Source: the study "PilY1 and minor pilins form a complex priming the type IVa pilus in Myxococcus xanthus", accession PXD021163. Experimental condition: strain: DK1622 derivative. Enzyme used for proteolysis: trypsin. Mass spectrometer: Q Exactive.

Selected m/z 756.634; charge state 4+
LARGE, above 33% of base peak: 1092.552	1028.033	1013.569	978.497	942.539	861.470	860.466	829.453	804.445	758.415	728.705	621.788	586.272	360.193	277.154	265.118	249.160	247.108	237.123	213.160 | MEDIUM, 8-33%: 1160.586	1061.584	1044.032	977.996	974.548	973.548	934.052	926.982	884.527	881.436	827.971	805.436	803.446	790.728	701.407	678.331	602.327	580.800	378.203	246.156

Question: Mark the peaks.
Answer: y_2 +AR at 246.16, y_5 +VQE at 602.33, y_7 +GV at 758.42, y_8 +A at 829.45, y_9 +L at 942.54, y_10 +A at 1013.57, y_20 2+ at 1044.03, y_21 2+ +P at 1092.55, y_21 3+ at 728.71, y_22 3+ +W at 790.73, b_2 +YT at 265.12, b_3 +L at 378.20, b_2-H2O at 247.11, b_3-H2O at 360.19, a_2 at 237.12, int(LY-CO) at 249.16, int(LY) at 277.15

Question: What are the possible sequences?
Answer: YTLYLWPPHC[+57.0215]LLGSDGHALAGVVQEAR, 0.99